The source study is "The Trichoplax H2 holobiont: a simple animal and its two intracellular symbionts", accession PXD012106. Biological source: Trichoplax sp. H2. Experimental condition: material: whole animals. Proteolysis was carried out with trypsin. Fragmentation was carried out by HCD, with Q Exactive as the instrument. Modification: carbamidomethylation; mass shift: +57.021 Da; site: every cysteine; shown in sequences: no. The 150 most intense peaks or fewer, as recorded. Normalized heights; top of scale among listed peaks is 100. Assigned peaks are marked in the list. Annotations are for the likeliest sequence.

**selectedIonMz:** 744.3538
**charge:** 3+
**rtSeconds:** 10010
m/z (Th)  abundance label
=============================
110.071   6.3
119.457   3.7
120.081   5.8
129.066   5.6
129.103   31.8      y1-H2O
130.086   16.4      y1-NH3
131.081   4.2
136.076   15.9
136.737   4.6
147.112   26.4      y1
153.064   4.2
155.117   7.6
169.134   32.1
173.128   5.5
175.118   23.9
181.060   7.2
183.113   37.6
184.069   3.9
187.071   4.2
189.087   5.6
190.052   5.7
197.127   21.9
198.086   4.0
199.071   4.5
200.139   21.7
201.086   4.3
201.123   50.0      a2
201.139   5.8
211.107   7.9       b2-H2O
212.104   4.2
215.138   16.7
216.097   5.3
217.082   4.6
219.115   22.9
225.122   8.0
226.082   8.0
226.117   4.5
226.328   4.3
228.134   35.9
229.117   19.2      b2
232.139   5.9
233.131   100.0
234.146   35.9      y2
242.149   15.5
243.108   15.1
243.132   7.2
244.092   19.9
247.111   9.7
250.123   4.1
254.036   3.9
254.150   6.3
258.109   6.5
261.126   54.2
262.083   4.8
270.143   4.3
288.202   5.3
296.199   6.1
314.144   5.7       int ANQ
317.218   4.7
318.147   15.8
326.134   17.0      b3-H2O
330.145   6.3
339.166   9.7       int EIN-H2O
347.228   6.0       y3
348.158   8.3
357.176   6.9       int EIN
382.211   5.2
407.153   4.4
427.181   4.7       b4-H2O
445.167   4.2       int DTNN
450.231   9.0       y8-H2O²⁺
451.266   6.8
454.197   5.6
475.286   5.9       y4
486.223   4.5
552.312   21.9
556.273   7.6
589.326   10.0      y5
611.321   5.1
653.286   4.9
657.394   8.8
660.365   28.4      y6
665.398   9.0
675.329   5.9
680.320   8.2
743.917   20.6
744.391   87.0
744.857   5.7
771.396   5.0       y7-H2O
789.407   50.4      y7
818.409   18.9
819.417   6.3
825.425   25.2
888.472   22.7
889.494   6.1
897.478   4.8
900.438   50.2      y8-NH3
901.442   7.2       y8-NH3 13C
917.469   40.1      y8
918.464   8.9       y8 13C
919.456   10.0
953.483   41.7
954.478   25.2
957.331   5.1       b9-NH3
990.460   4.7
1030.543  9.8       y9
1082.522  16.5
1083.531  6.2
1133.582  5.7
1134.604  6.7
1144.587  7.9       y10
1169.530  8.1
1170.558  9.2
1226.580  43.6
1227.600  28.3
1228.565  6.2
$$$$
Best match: EVDTNNDGEINIQEANQISK (confident)
PTMs: none | Calculated mass: 2230.0349 Da | Error: +2.1 ppm | Cleavages seen: 11 of 19 | Source protein: JmjC domain-containing protein (TRIADDRAFT_63974, B3RX21) | Residues: 350-369 | Order taken from the database: E1-V2, D3-I10